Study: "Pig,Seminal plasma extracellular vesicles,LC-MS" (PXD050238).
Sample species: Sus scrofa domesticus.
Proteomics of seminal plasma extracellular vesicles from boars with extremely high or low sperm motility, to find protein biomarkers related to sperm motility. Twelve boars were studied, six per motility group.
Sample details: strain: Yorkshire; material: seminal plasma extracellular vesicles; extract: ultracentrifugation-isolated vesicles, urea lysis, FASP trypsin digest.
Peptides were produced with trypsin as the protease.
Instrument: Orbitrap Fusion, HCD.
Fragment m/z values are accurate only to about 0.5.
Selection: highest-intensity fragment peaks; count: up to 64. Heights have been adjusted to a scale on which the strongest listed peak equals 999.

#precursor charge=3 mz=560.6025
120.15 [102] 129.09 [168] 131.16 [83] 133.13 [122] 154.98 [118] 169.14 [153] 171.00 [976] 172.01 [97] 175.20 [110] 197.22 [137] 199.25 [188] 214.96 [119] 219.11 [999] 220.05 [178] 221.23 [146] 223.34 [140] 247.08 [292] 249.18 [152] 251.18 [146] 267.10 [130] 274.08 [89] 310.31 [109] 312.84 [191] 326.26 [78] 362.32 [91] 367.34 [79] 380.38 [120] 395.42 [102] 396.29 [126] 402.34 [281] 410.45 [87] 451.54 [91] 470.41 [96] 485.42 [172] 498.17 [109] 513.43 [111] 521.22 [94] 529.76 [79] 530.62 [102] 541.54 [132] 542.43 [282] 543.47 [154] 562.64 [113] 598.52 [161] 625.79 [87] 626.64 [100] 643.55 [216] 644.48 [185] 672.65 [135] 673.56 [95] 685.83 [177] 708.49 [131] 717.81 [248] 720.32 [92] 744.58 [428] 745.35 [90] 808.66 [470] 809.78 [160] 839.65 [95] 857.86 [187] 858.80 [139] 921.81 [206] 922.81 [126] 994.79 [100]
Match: DMFVEHLTTGM[Oxidation]AGVR, fairly confident
Mass error: +2.9 ppm; Share of listed intensity explained: 33%; Bonds covered: 6 of 14; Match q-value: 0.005; Protein match: Epididymis-specific alpha-mannosidase (MAN2B2, Q28949); Organism: Sus scrofa; Neutral mass: 1678.786 Da; Stretches of unproven order: D1-M2, F3-E5, T8-M11, A12-V14
Assigned peaks: imm(F) (120.15), y1 (175.20), a2 (219.11), b2 (247.08), b6^2 (380.38), y4 (402.34), y10^2 (529.76), y13^2 (717.81), b14-18^2 (744.58), y8 (808.66), y8+i (809.78), y9 (921.81), y9+i (922.81)